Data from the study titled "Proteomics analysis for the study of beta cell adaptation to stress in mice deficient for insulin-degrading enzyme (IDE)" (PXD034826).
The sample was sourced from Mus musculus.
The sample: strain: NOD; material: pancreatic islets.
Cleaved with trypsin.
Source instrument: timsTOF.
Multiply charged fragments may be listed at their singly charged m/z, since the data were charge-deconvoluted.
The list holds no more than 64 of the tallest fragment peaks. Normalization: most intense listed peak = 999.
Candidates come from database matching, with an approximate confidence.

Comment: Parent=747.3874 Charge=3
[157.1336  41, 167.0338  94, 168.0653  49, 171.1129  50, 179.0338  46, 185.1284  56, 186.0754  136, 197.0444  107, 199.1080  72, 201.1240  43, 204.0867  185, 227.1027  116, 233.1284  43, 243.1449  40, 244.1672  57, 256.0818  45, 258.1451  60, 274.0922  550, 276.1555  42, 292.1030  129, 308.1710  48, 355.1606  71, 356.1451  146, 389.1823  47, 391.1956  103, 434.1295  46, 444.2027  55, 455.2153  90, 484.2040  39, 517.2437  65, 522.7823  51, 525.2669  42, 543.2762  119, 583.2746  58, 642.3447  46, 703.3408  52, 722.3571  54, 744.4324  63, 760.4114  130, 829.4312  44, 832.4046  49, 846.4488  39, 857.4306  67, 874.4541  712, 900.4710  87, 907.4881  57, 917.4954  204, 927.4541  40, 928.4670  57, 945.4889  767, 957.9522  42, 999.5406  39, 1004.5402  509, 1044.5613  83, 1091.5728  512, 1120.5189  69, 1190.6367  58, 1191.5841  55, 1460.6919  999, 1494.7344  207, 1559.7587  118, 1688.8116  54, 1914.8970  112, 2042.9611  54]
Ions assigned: y2 (276.1555); y7 (907.4881); y8 (1004.5402); y9 (1091.5728); y10 (1190.6367); b2 (171.1129); b3 (308.1710); y2-H2O (258.1451); b10-NH3 2+ (517.2437)
Suggested sequence: LGHVVM[+57.0215]GNNAVSPYQQVIEK [unlikely]
Neutral mass: 2239.140 Da